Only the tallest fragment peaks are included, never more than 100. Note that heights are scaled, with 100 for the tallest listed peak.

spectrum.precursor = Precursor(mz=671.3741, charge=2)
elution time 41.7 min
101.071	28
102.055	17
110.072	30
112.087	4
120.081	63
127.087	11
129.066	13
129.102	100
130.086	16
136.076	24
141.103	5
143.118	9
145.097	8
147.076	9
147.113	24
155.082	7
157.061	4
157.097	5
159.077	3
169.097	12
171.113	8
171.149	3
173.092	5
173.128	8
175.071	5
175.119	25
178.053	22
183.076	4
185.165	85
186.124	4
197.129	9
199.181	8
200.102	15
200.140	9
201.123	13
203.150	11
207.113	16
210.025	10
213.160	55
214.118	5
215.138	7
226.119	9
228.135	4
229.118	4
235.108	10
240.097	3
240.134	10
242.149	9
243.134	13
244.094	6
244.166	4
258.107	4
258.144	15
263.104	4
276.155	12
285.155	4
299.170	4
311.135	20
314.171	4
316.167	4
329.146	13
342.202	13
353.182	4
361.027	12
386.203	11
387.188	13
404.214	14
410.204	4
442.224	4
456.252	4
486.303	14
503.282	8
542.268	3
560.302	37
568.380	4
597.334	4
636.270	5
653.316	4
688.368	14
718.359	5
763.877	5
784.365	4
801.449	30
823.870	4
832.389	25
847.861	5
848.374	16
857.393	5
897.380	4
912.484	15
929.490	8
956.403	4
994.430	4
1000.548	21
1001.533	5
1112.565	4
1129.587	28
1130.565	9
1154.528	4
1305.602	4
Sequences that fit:
* VLEAQLQGVQEK [0.99]
Molecular formula: C58H100N16O20; Calculated mass: 1340.7300 Da; Intensity explained: 48%; Bonds covered: 9 of 11; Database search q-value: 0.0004; Observed mass: 1340.734 Da
Ion assignments:
101.071: Imm-Q
102.055: Imm-E
129.102: y1-H2O
130.086: y1-NH3
147.113: y1
185.165: a2
213.160: b2
258.144: y2-H2O
276.155: y2
285.155: QGV internal
299.170: LQG internal
311.135: EAQ-H2O internal
314.171: LEA internal
329.146: EAQ internal
342.202: b3
386.203: y3-H2O
387.188: y3-NH3
404.214: y3
456.252: y8-H2O 2+
503.282: y4
560.302: y5
688.368: y6
801.449: y7
912.484: y8-NH3
1000.548: y9
1112.565: y10-NH3
1129.587: y10

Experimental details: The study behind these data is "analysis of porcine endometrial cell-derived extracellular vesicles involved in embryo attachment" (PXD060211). Species of origin: Sus scrofa domesticus. Recorded for this sample: strain: primary endometrial cells; material: extracellular vesicles from cell culture medium; medium: DMEM without fetal bovine serum. The proteins underwent trypsin digestion. Note that the instrument was Q Exactive.